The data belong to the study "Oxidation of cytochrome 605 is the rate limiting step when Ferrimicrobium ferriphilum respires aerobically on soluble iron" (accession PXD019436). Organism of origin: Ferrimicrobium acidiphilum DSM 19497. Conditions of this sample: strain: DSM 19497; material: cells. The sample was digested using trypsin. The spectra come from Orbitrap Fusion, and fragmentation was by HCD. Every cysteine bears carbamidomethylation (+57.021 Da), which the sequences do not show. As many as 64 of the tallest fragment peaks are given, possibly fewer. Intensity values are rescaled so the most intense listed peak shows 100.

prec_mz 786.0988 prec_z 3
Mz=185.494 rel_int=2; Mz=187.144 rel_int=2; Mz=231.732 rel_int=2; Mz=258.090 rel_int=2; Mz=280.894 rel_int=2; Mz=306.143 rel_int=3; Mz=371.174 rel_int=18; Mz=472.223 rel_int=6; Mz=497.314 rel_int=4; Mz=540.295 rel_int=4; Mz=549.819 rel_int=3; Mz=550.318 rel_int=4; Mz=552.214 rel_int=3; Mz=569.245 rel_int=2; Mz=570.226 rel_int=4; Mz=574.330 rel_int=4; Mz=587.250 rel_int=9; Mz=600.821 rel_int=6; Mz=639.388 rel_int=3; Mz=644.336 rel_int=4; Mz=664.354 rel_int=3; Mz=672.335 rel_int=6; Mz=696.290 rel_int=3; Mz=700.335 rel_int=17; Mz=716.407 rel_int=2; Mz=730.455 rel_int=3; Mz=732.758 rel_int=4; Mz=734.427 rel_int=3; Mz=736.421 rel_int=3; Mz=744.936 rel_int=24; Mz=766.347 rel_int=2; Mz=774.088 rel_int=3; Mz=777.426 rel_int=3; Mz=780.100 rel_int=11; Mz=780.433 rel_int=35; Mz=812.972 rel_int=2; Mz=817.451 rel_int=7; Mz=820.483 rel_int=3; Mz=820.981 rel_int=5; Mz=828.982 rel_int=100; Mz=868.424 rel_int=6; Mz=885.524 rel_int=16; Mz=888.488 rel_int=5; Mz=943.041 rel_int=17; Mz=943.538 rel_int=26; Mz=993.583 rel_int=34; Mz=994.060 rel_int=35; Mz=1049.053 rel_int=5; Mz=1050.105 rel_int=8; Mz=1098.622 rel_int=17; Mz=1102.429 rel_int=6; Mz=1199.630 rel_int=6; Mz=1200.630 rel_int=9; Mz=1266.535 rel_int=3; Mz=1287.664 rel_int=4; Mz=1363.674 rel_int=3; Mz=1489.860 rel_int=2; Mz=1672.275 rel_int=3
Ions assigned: 497.31 [y9++]; 639.39 [y12++ +GQV]; 744.94 [y14++ +PN]; 828.98 [y16++ +PA]; 885.52 [y17++ +L]; 943.04 [y18++ +D]; 1050.11 [y20++ +LT]; 1098.62 [y21++ +P]; 732.76 [y21+++]; 258.09 [b2 +CP]; 371.17 [b3 +L]; 472.22 [b4 +T]; 587.25 [b5 +D]; 700.34 [b6 +L]; 868.42 [b8 +PA]; 1363.67 [b13]; 1049.05 [b20++]; 736.42 [y14-NH3++]; 569.25 [b5-H2O]; 672.34 [a6]; 780.10 [precursor-H2O+++]; 943.54 [y18++ isotope]
Assignment: CPLTDLPAPNGQVPQRPALAIK [90%]
Modified residues: only the fixed ones | Explained intensity: 58% | Bonds covered: 10 of 21 | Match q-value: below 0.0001 | Organism: Ferrimicrobium acidiphilum | Neutral mass: 2355.275 Da